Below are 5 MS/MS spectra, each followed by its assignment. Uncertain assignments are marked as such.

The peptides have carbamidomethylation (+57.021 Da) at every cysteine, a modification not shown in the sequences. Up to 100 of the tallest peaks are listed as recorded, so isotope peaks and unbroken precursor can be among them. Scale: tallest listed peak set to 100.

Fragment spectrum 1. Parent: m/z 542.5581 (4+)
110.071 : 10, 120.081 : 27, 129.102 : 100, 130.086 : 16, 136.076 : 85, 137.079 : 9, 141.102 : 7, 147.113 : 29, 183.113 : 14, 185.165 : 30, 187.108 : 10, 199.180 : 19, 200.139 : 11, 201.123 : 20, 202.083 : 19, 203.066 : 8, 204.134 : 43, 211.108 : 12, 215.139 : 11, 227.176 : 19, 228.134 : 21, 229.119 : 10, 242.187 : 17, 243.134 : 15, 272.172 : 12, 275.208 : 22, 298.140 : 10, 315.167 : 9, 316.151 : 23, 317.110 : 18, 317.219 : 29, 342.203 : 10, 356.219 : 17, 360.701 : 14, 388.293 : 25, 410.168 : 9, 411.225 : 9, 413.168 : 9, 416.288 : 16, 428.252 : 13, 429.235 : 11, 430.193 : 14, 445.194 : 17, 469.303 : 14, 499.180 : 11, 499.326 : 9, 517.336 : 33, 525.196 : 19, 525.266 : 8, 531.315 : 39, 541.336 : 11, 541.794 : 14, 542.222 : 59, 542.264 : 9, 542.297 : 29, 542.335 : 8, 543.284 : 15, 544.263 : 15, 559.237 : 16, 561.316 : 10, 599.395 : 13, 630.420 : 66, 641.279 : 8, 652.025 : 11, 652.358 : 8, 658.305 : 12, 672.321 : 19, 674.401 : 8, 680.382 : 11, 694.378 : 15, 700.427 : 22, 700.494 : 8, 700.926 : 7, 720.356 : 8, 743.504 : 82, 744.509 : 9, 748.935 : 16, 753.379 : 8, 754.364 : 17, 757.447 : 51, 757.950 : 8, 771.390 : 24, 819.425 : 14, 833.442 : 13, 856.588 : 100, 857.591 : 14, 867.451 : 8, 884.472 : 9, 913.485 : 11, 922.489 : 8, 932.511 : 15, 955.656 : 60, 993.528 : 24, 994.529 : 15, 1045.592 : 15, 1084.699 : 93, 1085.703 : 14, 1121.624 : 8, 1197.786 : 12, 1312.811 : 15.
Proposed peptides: {"ES(+79.97)IKINSDIEVLILEIKK picked at isotope +3": "probable, 95%"}
Monoisotopic mass: 2163.1804 Da
Share of listed intensity explained: 46%
Bonds covered: 13 of 17
Fragment annotation:
y1 147.113
y2 275.208
y3 388.293
y4 517.336
y5 630.420
y6 743.504
y7 856.588
y8 955.656
y9 1084.699
y10 1197.786
y10++ 599.395
y11 1312.811
y12++ 700.427
y13++ 757.447
y1-H2O 129.102
y1-NH3 130.086
y4-H2O 499.326
y13-NH3++ 748.935
int. SDI-H2O 298.140
int. INS 315.167
int. SDI 316.151
int. NSD 317.110
int. IEV 342.203
int. ILE 356.219
int. INSD 430.193
int. SDIE 445.194
int. LILE 469.303
y12++ isotope 700.926
y6 isotope 744.509
y13++ isotope 757.950
y7 isotope 857.591
y9 isotope 1085.703

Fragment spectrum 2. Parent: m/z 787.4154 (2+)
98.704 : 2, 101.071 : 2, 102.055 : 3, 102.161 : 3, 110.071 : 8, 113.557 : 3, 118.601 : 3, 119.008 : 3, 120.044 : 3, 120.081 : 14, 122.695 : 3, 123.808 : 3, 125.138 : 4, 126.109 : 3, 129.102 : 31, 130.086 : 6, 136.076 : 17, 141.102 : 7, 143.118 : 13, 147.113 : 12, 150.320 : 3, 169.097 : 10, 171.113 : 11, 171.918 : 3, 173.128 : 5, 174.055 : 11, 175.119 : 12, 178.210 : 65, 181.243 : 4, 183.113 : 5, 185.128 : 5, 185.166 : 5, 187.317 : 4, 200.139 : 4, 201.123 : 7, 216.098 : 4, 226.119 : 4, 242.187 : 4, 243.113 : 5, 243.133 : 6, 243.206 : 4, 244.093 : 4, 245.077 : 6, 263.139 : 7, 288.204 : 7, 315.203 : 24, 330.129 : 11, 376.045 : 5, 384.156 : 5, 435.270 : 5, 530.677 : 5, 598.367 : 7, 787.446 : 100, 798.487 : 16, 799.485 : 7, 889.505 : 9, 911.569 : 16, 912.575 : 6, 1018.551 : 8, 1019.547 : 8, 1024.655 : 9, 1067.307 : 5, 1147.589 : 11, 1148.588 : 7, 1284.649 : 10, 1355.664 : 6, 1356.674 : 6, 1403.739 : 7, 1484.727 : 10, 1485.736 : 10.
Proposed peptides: no confident match

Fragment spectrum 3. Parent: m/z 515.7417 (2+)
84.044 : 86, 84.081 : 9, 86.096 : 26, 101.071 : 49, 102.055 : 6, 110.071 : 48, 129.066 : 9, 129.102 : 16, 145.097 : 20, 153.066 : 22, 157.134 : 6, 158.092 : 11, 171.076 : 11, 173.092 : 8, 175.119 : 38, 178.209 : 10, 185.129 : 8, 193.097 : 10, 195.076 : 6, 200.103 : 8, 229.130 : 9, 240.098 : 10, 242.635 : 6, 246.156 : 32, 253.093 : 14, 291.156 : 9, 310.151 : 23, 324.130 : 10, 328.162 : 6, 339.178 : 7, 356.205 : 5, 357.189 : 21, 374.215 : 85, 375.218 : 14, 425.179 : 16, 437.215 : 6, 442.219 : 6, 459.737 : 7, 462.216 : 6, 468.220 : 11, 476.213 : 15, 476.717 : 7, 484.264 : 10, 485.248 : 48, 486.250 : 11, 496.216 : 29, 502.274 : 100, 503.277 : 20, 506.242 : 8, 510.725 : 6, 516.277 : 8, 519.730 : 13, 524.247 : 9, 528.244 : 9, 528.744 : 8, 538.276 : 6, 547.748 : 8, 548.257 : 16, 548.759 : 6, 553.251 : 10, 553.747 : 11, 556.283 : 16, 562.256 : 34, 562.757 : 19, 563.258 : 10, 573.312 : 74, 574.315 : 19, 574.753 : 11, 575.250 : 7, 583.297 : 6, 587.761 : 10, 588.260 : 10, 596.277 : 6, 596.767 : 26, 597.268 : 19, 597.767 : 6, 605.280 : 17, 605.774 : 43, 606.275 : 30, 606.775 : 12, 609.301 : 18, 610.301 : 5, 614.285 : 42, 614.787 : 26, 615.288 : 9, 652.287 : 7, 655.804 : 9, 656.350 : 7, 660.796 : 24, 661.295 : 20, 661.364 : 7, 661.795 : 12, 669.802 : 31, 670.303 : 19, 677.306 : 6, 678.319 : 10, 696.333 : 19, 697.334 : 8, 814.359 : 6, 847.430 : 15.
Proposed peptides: unassigned

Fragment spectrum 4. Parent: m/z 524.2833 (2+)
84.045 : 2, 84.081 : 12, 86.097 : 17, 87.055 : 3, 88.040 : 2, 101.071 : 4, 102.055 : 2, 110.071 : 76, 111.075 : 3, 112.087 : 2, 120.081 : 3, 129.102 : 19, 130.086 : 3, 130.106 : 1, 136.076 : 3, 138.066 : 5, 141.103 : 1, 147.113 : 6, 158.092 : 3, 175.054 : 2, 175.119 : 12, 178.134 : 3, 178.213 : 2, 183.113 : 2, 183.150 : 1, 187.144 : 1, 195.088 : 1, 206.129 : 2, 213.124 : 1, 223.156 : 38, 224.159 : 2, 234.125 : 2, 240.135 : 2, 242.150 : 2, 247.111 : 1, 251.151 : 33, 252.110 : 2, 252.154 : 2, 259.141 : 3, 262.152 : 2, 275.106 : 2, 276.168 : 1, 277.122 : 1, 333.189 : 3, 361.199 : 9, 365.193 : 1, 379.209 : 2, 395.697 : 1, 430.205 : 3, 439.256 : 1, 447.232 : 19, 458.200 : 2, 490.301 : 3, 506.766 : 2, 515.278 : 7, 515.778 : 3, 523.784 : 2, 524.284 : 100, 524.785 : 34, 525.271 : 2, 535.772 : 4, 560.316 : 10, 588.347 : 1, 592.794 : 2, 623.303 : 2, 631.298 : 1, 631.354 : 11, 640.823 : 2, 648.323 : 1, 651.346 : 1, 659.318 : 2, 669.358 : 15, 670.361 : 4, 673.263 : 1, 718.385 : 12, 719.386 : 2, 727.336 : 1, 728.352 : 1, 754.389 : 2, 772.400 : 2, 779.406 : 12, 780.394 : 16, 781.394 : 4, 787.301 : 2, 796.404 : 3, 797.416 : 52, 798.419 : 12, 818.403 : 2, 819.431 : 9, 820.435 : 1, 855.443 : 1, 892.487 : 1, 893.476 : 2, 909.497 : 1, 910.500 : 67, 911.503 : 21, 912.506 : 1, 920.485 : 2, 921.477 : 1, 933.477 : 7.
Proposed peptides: unassigned

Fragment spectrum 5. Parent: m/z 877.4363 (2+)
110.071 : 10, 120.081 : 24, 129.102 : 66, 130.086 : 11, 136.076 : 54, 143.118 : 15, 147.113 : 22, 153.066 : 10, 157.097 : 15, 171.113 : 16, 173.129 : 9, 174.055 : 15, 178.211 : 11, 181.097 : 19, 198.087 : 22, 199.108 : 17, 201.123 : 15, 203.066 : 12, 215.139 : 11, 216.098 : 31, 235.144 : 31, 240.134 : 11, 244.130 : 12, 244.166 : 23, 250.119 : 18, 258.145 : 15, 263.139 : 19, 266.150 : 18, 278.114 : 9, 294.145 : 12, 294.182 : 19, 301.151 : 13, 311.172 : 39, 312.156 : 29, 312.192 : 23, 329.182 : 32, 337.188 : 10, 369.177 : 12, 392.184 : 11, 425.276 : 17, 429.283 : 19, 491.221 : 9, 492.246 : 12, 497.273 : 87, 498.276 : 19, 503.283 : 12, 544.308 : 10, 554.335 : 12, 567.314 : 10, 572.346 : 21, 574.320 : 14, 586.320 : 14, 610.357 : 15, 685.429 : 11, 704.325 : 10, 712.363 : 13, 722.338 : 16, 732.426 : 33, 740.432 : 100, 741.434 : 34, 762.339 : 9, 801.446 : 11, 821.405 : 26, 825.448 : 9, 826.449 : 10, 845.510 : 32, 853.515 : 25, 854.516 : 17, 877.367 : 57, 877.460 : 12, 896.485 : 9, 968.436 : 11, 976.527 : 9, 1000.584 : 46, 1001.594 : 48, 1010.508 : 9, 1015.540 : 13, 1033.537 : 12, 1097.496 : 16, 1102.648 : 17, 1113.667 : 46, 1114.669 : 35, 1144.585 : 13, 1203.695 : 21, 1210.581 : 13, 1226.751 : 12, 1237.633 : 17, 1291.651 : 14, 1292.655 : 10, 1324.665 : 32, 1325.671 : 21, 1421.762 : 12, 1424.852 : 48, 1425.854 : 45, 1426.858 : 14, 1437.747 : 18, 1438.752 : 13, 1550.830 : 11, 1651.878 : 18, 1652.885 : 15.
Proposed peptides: unassigned

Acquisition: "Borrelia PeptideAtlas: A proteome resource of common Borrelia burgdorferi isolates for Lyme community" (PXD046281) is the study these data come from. The sample was prepared from Borreliella burgdorferi.